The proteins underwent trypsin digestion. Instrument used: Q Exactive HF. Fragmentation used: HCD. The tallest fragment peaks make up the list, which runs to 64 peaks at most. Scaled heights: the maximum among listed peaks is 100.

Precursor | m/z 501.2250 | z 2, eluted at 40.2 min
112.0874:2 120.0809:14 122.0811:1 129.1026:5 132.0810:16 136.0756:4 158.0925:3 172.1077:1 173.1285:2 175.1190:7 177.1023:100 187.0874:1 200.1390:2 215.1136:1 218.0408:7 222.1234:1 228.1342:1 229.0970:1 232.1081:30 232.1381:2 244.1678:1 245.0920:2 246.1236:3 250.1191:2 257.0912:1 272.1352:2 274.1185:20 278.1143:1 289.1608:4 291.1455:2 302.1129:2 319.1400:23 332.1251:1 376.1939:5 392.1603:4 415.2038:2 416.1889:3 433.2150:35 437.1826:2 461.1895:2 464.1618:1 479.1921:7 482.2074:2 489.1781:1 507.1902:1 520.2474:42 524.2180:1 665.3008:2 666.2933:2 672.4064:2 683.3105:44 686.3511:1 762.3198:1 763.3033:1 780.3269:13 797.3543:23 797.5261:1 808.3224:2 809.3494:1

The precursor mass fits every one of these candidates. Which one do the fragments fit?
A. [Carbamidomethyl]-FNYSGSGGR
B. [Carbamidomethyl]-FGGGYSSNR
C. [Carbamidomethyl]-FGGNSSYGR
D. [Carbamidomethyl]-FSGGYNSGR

Option A, [Carbamidomethyl]-FNYSGSGGR. Per candidate, the matched b and y ions number 10 for A, 6 for B, 5 for C and 4 for D.

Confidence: 0.85
Labelled peaks: a1 = 177.1023; y7 = 683.3105; y6 = 520.2474; y5 = 433.2150; y8 = 797.3543; b2 = 319.1400; F immonium = 120.0809; y8-NH3 = 780.3269; y1 = 175.1190; y4 = 376.1939; y3 = 289.1608; Y immonium = 136.0756; y5-NH3 = 416.1889; y1-NH3 = 158.0925; b3 = 482.2074; y7-H2O = 665.3008; internal NY-CO = 250.1191; a2 = 291.1455; y5-H2O = 415.2038; R-NH3 immonium = 112.0874; y3-NH3 = 272.1352; b2-NH3 = 302.1129; y2 = 232.1381; internal NY = 278.1143; y2-NH3 = 215.1136